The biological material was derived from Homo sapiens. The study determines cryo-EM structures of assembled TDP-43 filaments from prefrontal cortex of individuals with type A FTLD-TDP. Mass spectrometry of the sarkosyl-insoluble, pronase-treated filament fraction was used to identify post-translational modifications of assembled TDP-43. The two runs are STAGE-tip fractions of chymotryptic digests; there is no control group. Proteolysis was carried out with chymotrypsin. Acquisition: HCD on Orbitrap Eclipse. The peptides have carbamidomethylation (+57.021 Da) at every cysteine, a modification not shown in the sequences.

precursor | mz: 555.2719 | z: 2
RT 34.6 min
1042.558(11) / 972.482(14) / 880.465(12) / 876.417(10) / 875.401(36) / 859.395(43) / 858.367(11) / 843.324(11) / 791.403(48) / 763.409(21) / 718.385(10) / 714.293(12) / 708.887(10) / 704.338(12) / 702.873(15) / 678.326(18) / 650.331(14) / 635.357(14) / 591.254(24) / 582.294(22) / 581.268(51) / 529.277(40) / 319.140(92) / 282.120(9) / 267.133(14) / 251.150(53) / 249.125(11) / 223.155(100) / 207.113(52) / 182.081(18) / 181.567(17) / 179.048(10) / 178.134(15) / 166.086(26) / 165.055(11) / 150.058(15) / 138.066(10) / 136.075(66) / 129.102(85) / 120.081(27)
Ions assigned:
imm Y	136.075
y1	182.081
a2	223.155
b2	251.150
y2	319.140
y4	529.277
b5	581.268
b6	678.326
a7	763.409
b7	791.403
y7	859.395
y8	972.482
Likeliest peptide: HISQDPLHY, almost certain, 99%
Modified residues: none; Formula: C50H72N14O15; Precursor mass error: -0.8 ppm; Explained intensity: 52%; From protein: D-glutamate cyclase, mitochondrial (DGLUCY, Q7Z3D6); Observed mass: 1108.529 Da; Cleavage: one end was not made by the enzyme; Order taken from the database: S3-D5